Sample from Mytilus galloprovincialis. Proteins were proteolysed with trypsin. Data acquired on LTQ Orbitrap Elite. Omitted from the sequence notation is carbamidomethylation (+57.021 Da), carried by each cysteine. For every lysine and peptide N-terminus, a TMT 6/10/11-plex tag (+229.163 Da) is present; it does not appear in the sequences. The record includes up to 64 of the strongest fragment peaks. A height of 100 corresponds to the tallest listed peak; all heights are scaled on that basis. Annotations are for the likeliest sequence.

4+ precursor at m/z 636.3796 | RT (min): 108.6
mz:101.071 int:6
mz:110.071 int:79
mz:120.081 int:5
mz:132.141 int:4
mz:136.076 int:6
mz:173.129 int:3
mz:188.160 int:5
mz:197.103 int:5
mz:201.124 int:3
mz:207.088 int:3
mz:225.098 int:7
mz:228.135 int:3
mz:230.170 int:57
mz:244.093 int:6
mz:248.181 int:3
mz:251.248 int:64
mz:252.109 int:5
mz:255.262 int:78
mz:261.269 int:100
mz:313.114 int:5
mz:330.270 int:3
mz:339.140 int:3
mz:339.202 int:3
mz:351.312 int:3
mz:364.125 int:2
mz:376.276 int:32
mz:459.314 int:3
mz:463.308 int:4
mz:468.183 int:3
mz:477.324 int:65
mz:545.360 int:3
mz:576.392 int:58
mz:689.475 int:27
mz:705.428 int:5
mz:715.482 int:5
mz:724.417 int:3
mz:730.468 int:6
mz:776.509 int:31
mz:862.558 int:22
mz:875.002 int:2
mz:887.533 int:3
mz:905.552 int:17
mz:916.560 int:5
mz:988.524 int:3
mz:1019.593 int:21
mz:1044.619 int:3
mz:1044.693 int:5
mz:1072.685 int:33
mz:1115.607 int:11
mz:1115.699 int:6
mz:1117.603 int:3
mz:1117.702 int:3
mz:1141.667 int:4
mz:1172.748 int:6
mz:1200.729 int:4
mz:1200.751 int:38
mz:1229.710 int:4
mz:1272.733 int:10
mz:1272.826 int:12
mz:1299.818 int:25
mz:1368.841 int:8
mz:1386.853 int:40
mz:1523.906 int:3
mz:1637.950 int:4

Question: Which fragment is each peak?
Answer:
376.276,y1
477.324,y2
576.392,y3
689.475,y4
776.509,y5
905.552,y6
1019.593,y7
715.482,b3
862.558,b4
1072.685,b6
1200.751,b7
1299.818,b8
1386.853,b9
1523.906,b10
1637.950,b11
459.314,y2-H2O
887.533,y6-H2O
1368.841,b9-H2O
875.002,b12-H2O++
1044.693,a6
1172.748,a7
173.129,internal SL-CO
197.103,internal SH-CO
201.124,internal SL
207.088,internal SH-H2O
225.098,internal SH
228.135,internal QV
244.093,internal NE
252.109,internal HN
339.140,internal SHN
339.202,internal PIQ
468.183,internal SHNE
101.071,imm Q
110.071,imm H
120.081,imm F
230.170,cleaved tag

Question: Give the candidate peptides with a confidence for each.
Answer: AGKFPIQVSHNESLVTK
ID confidence: 99%